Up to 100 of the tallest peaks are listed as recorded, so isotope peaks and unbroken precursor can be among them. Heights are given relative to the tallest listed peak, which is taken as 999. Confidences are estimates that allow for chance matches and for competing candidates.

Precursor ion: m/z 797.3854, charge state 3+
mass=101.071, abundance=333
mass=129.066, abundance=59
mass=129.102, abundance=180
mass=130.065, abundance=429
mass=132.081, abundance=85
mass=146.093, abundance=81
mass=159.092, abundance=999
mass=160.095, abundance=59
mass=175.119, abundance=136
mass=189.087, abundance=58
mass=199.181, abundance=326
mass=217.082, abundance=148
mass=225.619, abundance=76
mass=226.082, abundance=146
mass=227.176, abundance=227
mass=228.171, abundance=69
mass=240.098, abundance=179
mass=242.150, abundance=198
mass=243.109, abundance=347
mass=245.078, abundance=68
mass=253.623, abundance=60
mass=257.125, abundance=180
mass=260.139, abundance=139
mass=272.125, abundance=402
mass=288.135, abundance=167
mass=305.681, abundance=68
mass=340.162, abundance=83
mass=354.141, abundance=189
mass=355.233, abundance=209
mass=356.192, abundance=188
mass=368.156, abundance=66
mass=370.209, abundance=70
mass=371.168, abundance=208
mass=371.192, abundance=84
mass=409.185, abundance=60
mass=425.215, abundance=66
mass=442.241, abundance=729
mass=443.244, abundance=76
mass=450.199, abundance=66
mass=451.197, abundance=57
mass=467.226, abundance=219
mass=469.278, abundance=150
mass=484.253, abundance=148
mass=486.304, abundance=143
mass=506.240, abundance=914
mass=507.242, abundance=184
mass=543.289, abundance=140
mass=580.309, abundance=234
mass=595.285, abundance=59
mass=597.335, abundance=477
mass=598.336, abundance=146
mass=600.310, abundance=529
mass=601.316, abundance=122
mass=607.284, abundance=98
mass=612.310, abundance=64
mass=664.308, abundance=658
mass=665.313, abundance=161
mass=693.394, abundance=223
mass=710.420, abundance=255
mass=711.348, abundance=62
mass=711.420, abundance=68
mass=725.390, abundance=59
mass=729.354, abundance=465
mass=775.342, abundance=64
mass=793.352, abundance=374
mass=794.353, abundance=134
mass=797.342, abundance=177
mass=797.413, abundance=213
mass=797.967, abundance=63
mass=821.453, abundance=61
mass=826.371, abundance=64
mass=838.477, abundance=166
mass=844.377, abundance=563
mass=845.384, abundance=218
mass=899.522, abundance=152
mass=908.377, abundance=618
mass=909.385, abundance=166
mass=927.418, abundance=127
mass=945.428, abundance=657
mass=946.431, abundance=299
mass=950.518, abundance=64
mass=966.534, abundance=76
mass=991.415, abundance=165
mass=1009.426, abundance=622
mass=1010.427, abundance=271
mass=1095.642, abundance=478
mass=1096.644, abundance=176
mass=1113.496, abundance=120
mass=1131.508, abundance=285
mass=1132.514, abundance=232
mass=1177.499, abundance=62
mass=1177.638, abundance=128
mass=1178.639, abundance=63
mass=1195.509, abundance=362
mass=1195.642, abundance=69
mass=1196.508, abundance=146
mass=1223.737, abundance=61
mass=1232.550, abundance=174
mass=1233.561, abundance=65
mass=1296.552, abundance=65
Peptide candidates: {"LLQNQIQQQTWTDEGTPSM[+15.9949]R": "99%"}
PTMs: oxidation on M19
Backbone bonds with an ion: 17 of 19
Source protein: Leucyl-cystinyl aminopeptidase (Lnpep, Q8C129)
Taxon: Mus musculus
Observed mass: 2389.134 Da
Order taken from the database: S18-M19
Identified fragments:
  101.071 immonium Q
  159.092 immonium W
  160.095 immonium W isotope
  175.119 y1
  189.087 int TD-CO
  199.181 a2
  217.082 int TD
  227.176 b2
  242.150 int LQ
  243.109 int QN
  245.078 int DE
  253.623 y4++
  257.125 int QQ
  260.139 int TW-CO
  288.135 int TW
  355.233 b3
  356.192 int LQN
  370.209 int QIQ
  371.168 int QNQ
  409.185 y3
  442.241 y4-CH4SO
  443.244 y4-CH4SO isotope
  469.278 b4
  484.253 int LQNQ
  506.240 y4
  507.242 y4 isotope
  543.289 y5-CH4SO
  580.309 b5-NH3
  597.335 b5
  598.336 b5 isotope
  600.310 y6-CH4SO
  601.316 y6-CH4SO isotope
  607.284 y5
  664.308 y6
  665.313 y6 isotope
  693.394 b6-NH3
  710.420 b6
  711.420 b6 isotope
  729.354 y7-CH4SO
  775.342 y7-H2O
  793.352 y7
  794.353 y7 isotope
  821.453 b7-NH3
  838.477 b7
  844.377 y8-CH4SO
  845.384 y8-CH4SO isotope
  908.377 y8
  909.385 y8 isotope
  945.428 y9-CH4SO
  946.431 y9-CH4SO isotope
  966.534 b8
  991.415 y9-H2O
  1009.426 y9
  1010.427 y9 isotope
  1131.508 y10-CH4SO
  1132.514 y10-CH4SO isotope
  1177.499 y10-H2O
  1177.638 b10-H2O
  1178.639 b10-H2O isotope
  1195.509 y10
  1195.642 b10
  1196.508 y10 isotope
  1232.550 y11-CH4SO
  1233.561 y11-CH4SO isotope
  1296.552 y11

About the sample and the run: Species: Mus musculus. Conditions of this sample: strain: NIH3T3; material: cell lysate; extract: biotinylated 20(S)-hydroxycholesterol probe pulldown. Enzyme used for proteolysis: trypsin. The data were collected using HCD fragmentation.